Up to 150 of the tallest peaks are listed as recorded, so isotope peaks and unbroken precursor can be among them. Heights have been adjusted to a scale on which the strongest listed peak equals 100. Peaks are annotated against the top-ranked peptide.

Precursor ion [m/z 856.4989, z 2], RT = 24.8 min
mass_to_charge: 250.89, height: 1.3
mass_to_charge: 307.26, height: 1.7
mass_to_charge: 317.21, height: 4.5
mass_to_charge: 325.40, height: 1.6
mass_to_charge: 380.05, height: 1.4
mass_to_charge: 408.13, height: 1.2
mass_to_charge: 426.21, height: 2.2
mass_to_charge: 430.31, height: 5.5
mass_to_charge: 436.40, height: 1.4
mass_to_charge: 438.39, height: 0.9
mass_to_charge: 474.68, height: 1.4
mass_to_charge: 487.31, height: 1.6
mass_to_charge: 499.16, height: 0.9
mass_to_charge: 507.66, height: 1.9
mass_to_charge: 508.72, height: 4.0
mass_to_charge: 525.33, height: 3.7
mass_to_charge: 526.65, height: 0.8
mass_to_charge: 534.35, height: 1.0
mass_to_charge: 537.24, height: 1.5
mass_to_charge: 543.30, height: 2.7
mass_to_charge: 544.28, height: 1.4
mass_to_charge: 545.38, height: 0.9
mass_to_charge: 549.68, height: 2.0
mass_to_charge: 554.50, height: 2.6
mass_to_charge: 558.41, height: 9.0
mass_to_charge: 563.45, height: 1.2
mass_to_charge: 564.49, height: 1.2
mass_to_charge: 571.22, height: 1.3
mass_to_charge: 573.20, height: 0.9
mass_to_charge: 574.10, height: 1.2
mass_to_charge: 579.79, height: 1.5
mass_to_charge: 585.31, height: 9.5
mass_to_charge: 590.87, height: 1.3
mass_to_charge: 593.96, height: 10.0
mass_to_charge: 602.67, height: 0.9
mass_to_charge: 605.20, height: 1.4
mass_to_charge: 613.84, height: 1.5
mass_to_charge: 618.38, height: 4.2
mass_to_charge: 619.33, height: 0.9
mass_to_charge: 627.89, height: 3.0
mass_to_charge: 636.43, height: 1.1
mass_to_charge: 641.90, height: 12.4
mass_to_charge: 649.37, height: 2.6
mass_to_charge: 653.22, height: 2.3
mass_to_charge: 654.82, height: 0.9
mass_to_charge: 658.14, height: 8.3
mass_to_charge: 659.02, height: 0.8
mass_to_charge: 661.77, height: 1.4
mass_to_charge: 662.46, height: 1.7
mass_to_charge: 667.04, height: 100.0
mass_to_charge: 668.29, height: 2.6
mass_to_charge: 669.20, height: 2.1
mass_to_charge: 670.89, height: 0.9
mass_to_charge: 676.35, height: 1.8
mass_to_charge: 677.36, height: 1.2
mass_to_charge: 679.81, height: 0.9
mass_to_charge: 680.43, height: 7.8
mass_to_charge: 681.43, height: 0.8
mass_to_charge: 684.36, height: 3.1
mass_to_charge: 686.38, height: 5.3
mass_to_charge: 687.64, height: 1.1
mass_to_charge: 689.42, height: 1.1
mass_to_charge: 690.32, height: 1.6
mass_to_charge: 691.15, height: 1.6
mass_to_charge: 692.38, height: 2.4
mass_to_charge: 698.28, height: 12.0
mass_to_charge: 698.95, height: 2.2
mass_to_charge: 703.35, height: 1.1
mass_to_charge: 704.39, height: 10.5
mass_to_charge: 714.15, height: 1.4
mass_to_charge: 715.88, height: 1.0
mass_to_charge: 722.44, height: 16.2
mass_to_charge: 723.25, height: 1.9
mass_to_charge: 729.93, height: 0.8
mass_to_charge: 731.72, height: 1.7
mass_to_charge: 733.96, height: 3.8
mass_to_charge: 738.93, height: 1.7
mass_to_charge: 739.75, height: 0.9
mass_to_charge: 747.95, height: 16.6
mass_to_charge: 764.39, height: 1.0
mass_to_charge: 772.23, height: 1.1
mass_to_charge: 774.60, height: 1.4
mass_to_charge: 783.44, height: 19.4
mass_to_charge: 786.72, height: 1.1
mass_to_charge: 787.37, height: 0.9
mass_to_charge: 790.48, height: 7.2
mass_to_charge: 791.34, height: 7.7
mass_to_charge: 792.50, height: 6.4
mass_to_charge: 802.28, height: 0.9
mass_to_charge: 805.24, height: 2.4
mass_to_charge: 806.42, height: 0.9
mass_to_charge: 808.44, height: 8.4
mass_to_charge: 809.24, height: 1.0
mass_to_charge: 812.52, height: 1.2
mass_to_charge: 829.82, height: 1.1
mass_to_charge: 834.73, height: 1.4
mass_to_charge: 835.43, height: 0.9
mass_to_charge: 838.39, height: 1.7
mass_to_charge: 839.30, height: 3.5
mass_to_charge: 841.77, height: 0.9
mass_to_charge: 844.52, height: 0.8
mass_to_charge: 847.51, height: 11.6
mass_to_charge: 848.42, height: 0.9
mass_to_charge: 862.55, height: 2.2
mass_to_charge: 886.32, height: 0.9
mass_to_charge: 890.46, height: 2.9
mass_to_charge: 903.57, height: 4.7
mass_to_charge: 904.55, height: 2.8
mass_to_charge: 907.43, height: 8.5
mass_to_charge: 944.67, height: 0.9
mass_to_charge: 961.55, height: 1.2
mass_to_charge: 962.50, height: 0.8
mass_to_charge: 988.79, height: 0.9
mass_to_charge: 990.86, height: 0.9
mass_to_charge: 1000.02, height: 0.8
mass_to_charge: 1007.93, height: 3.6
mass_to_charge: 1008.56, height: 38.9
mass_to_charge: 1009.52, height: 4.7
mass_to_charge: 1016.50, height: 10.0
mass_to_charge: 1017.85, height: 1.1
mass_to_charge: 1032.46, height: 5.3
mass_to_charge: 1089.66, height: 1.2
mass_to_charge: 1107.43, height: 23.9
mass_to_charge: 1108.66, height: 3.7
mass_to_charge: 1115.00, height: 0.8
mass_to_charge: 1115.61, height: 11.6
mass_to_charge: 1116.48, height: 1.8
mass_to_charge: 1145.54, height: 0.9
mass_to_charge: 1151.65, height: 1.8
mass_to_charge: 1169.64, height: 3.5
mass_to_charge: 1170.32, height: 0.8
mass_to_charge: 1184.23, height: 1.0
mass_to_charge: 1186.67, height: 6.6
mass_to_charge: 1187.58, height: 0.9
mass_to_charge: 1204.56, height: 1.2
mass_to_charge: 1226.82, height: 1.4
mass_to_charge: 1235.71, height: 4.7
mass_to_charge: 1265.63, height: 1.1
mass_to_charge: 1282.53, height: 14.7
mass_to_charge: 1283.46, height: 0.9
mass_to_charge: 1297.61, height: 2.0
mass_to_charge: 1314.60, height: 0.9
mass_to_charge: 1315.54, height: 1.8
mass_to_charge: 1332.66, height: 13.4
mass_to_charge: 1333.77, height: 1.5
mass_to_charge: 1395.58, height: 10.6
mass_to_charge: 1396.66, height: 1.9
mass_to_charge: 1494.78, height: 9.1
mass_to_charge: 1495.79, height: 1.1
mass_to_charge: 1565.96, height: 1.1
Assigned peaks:
* 317.21 = y3 +VAK
* 430.31 = y4 +L
* 543.30 = y5 +I
* 680.43 = y6 +H
* 808.44 = y7 +Q
* 907.43 = y8 +V
* 1008.56 = y9 +T
* 1107.43 = y10 +V
* 554.50 = y10(2+)
* 1235.71 = y11 +K
* 618.38 = y11(2+)
* 1332.66 = y12 +P
* 667.04 = y12(2+)
* 704.39 = b6
* 805.24 = b7 +T
* 1032.46 = b9 +VQ
* 1169.64 = b10 +H
* 585.31 = b10(2+)
* 1282.53 = b11 +I
* 641.90 = b11(2+)
* 1395.58 = b12 +L
* 698.28 = b12(2+)
* 1494.78 = b13 +V
* 747.95 = b13(2+)
* 783.44 = b14(2+) +A
* 525.33 = y5-H2O
* 790.48 = y7-H2O
* 791.34 = y7-NH3
* 890.46 = y8-NH3
* 722.44 = y13-H2O(2+)
* 686.38 = b6-H2O
* 847.51 = precursor-H2O(2+)
* 681.43 = y6 13C
* 806.42 = b7 13C
* 1009.52 = y9 13C
* 1283.46 = b11 13C
* 1333.77 = y12 13C
* 1396.66 = b12 13C
* 1495.79 = b13 13C
Hits:
1. SYEPKVTVQHILVAK (almost certain, 99%)
Mods: none
Precursor error: +9.6 ppm
Share of listed intensity explained: 66%
Cleavages seen: 12 of 14
Protein: Foldase protein PrsA 1 (prsA1, Q88X05)
Protein positions: 134-148
Protein's organism: Lactiplantibacillus plantarum
Order not fixed by the main ion series: S1-E3

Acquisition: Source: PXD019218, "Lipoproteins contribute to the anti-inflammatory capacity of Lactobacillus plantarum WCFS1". The origin of the sample is Lactiplantibacillus plantarum WCFS1. Lactobacillus plantarum WCFS1 wild type and its lgt (prolipoprotein diacylglyceryl transferase) deletion mutant were compared by proteomics of culture supernatant proteins. The aim was to see how loss of lipoprotein acylation changes the secreted proteins, including release of lipoproteins. The sample was digested using trypsin. Instrument used: LTQ Orbitrap. Fragmentation used: CID. Fragment tolerance: 0.5 m/z.